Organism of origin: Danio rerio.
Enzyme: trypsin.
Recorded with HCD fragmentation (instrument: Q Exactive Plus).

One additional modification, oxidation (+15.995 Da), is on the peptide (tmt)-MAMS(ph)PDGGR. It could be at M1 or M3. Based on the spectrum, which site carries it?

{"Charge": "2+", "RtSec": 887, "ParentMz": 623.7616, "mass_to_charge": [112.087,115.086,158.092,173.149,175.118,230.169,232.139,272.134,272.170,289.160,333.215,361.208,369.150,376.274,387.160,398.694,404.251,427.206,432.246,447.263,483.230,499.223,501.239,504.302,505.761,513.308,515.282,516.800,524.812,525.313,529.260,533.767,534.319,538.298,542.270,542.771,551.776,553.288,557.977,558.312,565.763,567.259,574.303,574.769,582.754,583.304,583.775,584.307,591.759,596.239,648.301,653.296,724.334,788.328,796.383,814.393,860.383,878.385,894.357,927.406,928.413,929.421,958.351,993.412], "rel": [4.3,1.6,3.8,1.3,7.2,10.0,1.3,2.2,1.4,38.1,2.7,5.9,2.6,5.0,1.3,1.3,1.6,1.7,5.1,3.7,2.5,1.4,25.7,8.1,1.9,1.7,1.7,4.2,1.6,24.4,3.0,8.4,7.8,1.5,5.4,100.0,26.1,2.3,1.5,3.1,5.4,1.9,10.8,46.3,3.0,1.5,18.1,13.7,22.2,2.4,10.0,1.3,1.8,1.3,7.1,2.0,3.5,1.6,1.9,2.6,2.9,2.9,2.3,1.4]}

The modification is on M3: (tmt)-MAM(ox)S(ph)PDGGR. The site that agrees with b1 at 361.208 and b2 at 432.246 is M3 and not M1.

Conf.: near certain
Peak annotations:
ion	m/z
y1	175.118
y2	232.139
y3	289.160
y5	501.239
b1	361.208
b2	432.246
b6	958.351
y1-17	158.092
y3-17	272.134
y4-17	387.160
y5-18	483.230
y8-98	788.328
b3-64	515.282
b4-98	648.301
b6-98	860.383
b6-64	894.357
a1	333.215
a2	404.251
prec-98^2	574.769
prec-64^2	591.759
immonium R-17	112.087
cleaved tag	230.169